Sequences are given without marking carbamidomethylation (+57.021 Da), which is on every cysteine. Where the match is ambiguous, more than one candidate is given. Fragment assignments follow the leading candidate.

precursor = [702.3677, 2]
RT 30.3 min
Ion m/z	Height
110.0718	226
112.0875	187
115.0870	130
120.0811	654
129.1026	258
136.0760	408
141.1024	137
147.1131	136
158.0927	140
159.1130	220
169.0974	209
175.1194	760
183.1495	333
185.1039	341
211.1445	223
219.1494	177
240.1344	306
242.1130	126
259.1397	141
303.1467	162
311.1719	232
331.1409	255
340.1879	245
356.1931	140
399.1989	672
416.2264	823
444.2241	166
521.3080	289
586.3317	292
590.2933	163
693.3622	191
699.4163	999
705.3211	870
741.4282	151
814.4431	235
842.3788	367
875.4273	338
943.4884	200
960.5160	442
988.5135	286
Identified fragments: imm R-NH3 at 112.0875; imm Y at 136.0760; y1-NH3 at 158.0927; y1 at 175.1194; int. IP-CO at 183.1495; b1 at 185.1039; int. IP at 211.1445; int. PGS at 242.1130; b2-NH3 at 331.1409; y4-NH3 at 399.1989; y4 at 416.2264; b3-NH3 at 444.2241; y6 at 586.3317; b4 at 590.2933; precursor-H2O++ at 693.3622; y7 at 699.4163; b5 at 705.3211; y8 at 814.4431; b7 at 875.4273; y9 at 943.4884; a8 at 960.5160; b8 at 988.5135
Interpretation: (fo)-RYLEDLGIPGSR
Reliability: probable, 90%
Molecular formula: C61H98N18O20 | Calculated mass: 1402.7205 Da | Precursor mass error: +0.3 ppm | Intensity explained: 67% | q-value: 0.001 | Source protein: Peptidoglycan-associated lipoprotein (pal, A0A0K2GHI1)

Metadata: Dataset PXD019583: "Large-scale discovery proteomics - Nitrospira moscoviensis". Species: Nitrospira moscoviensis. Sample details: strain: M-1; genome: NZ_CP011801.1; material: cells; medium: NOB mineral salts medium with nitrite; setting: membrane bioreactor, steady state; extract: membrane protein fraction (DDM solubilised). The sample was digested using trypsin. Measured on Q Exactive.